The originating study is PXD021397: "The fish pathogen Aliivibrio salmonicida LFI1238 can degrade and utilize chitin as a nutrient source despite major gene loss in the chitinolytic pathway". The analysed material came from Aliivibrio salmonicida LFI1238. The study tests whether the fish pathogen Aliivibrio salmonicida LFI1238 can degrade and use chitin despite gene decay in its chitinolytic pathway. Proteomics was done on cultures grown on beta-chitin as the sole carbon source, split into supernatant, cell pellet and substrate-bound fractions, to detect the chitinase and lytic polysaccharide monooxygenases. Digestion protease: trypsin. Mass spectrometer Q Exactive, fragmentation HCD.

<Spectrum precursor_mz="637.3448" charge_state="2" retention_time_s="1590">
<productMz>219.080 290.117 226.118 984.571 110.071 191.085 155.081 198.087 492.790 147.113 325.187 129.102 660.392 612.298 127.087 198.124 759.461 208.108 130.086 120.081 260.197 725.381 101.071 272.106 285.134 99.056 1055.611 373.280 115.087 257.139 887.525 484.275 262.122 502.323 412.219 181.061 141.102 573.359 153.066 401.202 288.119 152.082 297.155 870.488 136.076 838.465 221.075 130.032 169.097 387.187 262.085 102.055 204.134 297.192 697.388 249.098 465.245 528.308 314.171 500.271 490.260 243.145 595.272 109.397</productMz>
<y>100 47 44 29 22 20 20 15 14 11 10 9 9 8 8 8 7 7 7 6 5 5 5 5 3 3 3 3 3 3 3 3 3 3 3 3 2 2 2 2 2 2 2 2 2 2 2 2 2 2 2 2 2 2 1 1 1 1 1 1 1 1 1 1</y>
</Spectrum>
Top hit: M(ox)AAPQVSAEILK - 99%
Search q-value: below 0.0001; Organism: Aliivibrio salmonicida; Observed mass: 1272.675 Da; Order not fixed by the main ion series: M1-A2
Marked peaks: b2 (219.080), b3 (290.117), b3-CH4SO (226.118), y9 (984.571), a2 (191.085), b2-CH4SO (155.081), y9 2+ (492.790), y1 (147.113), internal PQV (325.187), y1-H2O (129.102), y6 (660.392), internal PQVSAE (612.298), y7 (759.461), y1-NH3 (130.086), y2 (260.197), Imm-Q (101.071), b3-H2O (272.106), y10 (1055.611), y3 (373.280), y8 (887.525), y9-NH3 2+ (484.275), a3 (262.122), y4 (502.323), internal PQVS (412.219), internal AP-CO (141.102), y5 (573.359), internal SAEI (401.202), internal SAE (288.119), internal APQ (297.155), y8-NH3 (870.488), internal AP (169.097), internal VSAE (387.187), Imm-E (102.055), y10 2+ (528.308), internal AEI (314.171)